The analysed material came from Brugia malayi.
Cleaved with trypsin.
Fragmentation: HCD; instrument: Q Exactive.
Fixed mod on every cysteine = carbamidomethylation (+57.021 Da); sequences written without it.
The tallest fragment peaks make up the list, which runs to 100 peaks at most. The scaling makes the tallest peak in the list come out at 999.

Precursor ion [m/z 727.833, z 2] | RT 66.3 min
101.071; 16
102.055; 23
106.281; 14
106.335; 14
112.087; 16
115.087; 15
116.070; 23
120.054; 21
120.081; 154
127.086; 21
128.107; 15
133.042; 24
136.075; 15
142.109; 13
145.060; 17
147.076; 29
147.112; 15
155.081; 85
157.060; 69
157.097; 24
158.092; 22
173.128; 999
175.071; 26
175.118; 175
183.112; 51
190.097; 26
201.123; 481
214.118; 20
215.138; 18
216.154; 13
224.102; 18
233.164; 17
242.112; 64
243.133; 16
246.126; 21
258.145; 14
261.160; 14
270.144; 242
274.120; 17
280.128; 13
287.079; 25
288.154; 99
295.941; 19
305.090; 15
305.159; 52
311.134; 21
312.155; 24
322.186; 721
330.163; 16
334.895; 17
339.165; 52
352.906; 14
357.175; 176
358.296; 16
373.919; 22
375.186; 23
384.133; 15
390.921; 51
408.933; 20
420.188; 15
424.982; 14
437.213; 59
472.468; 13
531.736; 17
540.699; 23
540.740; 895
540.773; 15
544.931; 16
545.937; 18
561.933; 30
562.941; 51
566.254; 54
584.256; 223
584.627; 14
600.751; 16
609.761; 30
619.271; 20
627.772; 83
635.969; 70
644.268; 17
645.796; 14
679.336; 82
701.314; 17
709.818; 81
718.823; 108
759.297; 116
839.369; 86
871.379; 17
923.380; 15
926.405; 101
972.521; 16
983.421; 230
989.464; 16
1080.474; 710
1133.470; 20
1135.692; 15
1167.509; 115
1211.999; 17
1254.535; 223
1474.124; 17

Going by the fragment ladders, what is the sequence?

The uncharged mass of the precursor at m/z 727.833 (2+) is 1453.651 Da.

Series: y; read from: C-terminus; start: water plus a proton (19.018):
y1 175.118: +156.100 = R
y2 322.186: +147.068 = F
y3 437.213: +115.027 = D
y4 566.254: +129.041 = E
y5 679.336: +113.082 = L/I
y6 839.369: +160.033 = C(+57.02)
y7 926.405: +87.036 = S
y8 983.421: +57.016 = G
y9 1080.474: +97.053 = P
y10 1167.509: +87.035 = S
y11 1254.535: +87.026 = S
Last y ion to MH+: 200.12 = possibly L/I + S, or T + V (order not shown)

Start at 1.007 (a proton) and follow the b series from the N-terminus:
b2 201.123: +200.116 = possibly L/I + S, or T + V (order not shown)
b3 288.154: +87.031 = S
b4 375.186: +87.032 = S
b(n) 1133.470: +758.284 = an unassigned stretch
Gap between the last b ion and the whole peptide (MH+, less water): 303.18 = possibly F + R (order not shown)

Sequence with mass gaps: [200.116]SSPGSCLEDFR. Each L may be isoleucine.

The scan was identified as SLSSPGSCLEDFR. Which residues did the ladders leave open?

The gap of 200.116 is SL, calculated 200.116.
Total: 1453.651 Da calculated, 1453.651 Da from the precursor.

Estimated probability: 99%
Interpreted peaks: 102.06 is E immonium, 112.09 is R-NH3 immonium, 120.08 is F immonium, 127.09 is int. PG-CO, 133.04 is C(cam) immonium, 145.06 is int. GS, 147.08 is int. SS-CO, 155.08 is int. PG, 157.06 is int. SS-H2O, 158.09 is y1-NH3, 173.13 is a2, 175.07 is int. SS, 175.12 is y1, 183.11 is b2-H2O, 201.12 is b2, 215.14 is int. LE-CO, 224.10 is int. SPG-H2O, 242.11 is int. SPG, 243.13 is int. LE, 246.13 is int. CL-CO, 270.14 is b3-H2O, 274.12 is int. CL, 287.08 is int. GSC-H2O, 288.15 is b3, 305.09 is int. GSC, 305.16 is y2-NH3, 322.19 is y2, 357.18 is b4-H2O, 375.19 is b4, 420.19 is y6++, 437.21 is y3, 531.74 is y9-H2O++, 540.74 is y9++, 566.25 is y4, 584.26 is y10++, 627.77 is y11++, 644.27 is int. PGSCLE, 679.34 is y5, 718.82 is precursor-H2O++, 839.37 is y6, 926.41 is y7, 983.42 is y8, 1080.47 is y9, 1133.47 is b11, 1167.51 is y10, 1254.54 is y11